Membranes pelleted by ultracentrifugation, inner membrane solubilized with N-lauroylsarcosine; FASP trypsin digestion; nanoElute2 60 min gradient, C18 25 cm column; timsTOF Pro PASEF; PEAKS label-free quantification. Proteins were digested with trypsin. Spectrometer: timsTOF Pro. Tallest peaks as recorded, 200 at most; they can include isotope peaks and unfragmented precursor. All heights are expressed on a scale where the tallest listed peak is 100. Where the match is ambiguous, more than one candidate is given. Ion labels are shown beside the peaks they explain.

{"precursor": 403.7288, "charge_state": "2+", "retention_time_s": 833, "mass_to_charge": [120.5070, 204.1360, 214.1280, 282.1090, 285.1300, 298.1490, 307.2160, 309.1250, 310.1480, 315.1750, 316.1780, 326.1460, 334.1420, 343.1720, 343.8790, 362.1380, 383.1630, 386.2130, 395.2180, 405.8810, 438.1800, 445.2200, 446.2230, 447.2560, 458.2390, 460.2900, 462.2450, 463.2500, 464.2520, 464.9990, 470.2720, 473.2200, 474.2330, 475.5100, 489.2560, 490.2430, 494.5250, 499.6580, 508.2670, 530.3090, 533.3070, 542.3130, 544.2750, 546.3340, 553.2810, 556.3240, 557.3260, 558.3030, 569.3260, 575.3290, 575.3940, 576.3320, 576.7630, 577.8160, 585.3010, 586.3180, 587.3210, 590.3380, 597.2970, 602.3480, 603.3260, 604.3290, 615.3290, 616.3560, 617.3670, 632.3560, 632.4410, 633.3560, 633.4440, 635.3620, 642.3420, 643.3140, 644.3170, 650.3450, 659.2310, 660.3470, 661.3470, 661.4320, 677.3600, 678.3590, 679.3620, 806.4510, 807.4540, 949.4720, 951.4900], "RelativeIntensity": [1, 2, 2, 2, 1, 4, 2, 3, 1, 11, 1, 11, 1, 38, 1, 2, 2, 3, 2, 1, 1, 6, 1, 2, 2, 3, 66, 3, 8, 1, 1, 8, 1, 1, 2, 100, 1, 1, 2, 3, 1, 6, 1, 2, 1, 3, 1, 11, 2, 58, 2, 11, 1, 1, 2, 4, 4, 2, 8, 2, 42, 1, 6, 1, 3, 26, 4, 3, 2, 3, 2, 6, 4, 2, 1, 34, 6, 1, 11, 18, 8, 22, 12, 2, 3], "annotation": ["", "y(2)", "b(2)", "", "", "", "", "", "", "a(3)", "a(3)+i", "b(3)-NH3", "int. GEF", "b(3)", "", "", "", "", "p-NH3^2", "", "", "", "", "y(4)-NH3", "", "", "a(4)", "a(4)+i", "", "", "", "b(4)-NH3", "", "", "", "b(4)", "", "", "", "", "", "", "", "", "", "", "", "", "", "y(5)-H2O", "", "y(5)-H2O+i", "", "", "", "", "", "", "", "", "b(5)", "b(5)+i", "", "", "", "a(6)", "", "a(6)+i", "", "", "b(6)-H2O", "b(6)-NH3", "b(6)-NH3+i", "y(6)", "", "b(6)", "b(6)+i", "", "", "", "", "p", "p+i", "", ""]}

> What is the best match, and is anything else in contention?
{"RGEFLGK": "confident"}

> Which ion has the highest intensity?
You are looking at b(4) at m/z 490.2430, which corresponds to the first 4 residues (RGEF), charge 1+.